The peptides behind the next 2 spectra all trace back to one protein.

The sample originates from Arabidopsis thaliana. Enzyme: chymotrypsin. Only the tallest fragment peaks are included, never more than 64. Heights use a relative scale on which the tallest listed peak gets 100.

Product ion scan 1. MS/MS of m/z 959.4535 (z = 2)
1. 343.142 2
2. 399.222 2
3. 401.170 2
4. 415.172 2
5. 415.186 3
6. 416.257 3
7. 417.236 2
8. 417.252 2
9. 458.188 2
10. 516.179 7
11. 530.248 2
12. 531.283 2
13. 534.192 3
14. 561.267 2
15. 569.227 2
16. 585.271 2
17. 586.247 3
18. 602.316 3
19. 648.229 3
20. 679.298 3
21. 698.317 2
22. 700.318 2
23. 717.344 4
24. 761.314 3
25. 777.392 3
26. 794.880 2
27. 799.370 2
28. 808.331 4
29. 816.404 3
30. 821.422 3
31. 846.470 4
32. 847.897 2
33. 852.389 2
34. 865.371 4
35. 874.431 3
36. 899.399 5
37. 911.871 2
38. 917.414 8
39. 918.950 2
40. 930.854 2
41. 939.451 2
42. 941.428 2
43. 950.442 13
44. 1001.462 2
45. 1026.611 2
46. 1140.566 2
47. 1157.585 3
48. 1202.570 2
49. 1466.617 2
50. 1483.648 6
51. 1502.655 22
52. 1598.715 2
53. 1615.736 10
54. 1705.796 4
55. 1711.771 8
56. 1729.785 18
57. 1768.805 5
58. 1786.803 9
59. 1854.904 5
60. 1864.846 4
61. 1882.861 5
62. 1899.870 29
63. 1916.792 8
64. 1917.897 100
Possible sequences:
1) EM(+15.99)EQNLRQGVDADINGL, probability 0.99
Peaks accounted for:
  416.26 y4
  531.28 y5
  602.32 y6
  717.34 y7
  816.40 y8
  1157.59 y11
  821.42 y15 2+
  534.19 b4
  648.23 b5
  761.31 b6
  917.41 b7
  1502.66 b13
  1615.74 b14
  1729.79 b15
  1786.80 b16
  399.22 y4-NH3
  700.32 y7-NH3
  1140.57 y11-NH3
  516.18 b4-H2O
  899.40 b7-H2O
  1598.72 b14-NH3
  1711.77 b15-H2O
  1768.81 b16-H2O
  950.44 precursor-H2O 2+
  1917.90 precursor
  401.17 int(VDAD)
  415.19 int(DADI)

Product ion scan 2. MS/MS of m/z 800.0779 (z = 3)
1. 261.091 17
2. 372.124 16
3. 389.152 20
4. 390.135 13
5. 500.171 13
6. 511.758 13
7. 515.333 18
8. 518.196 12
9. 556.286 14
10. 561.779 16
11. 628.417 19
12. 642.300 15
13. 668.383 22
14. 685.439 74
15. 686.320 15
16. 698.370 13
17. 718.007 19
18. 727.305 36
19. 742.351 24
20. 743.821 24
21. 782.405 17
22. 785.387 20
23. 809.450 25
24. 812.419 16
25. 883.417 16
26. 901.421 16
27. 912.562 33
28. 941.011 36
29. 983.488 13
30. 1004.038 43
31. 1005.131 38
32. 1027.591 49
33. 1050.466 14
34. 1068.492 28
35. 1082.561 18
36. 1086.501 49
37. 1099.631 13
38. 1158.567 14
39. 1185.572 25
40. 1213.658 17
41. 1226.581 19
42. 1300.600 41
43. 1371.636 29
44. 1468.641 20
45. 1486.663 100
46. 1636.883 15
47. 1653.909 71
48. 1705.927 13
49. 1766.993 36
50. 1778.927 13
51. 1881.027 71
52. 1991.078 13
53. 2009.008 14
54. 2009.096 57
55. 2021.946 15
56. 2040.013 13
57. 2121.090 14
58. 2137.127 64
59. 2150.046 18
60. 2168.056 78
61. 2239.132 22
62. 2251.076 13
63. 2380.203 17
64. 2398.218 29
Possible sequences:
1) EMEQNLRQGVDADINGLRQVL, probability 0.99
Peaks accounted for:
  515.33 y4
  628.42 y5
  685.44 y6
  912.56 y8
  1027.59 y9
  1213.66 y11
  1653.91 y15
  1766.99 y16
  1881.03 y17
  941.01 y17 2+
  2009.10 y18
  261.09 b2
  390.14 b3
  518.20 b4
  901.42 b7
  1086.50 b9
  1185.57 b10
  1300.60 b11
  1371.64 b12
  686.32 b12 2+
  1486.66 b13
  2040.01 b18
  2168.06 b19
  1636.88 y15-NH3
  1991.08 y18-H2O
  2121.09 y19-NH3
  372.12 b3-H2O
  727.31 b6-H2O
  883.42 b7-H2O
  1068.49 b9-H2O
  1468.64 b13-H2O
  2150.05 b19-H2O
  2398.22 precursor
  389.15 int(MEQ)

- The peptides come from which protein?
  Keratin, type I cytoskeletal 9 (KRT9, P35527, Homo sapiens).

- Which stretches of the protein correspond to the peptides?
  EMEQNLRQGVDADINGL (244-260), EMEQNLRQGVDADINGLRQVL (244-264).

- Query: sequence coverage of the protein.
  3% of the protein: 21 of 623 residues.